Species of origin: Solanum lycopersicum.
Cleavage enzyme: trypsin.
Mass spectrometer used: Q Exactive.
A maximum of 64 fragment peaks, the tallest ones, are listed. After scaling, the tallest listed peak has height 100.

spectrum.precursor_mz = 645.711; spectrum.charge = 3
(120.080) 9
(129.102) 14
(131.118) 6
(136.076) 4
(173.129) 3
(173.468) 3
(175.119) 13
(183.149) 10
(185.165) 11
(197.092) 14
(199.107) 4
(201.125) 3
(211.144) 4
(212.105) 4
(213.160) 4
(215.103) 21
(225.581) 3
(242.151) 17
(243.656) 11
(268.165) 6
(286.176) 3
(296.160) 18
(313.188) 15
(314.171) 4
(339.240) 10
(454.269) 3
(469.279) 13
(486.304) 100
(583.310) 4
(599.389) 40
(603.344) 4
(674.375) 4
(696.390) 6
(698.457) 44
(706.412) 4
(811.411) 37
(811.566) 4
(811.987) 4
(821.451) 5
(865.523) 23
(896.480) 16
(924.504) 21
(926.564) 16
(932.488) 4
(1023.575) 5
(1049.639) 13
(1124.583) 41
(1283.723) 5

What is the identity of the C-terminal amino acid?
R (arginine).

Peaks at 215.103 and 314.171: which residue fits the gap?
Gap: 99.068 | Match: valine (V) | Residue mass: 99.068

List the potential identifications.
* (ac)-ATVPLKDELDIVIPTIR (very high, 99%)

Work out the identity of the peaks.
173.129 internal TV-CO; 175.119 y1; 183.149 internal PL-CO; 185.165 internal IV-CO; 197.092 b2-H2O; 199.107 internal PT; 201.125 internal TV; 211.144 internal PL; 213.160 internal IV; 215.103 b2; 243.656 y4++; 286.176 a3; 296.160 b3-H2O; 314.171 b3; 339.240 internal PLK; 454.269 internal PLKD; 469.279 y4-NH3; 486.304 y4; 583.310 internal PLKDE; 599.389 y5; 696.390 internal PLKDEL; 698.457 y6; 706.412 y12++; 896.480 b8; 926.564 y8; 1124.583 b10; 1283.723 y11

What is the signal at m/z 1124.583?
m/z 1124.583 = b10; the first 10 residues (ATVPLKDELD), charge 1+.

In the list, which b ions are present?
b2, b3, b8 and b10.

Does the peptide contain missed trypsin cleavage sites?
n = 1; after K6.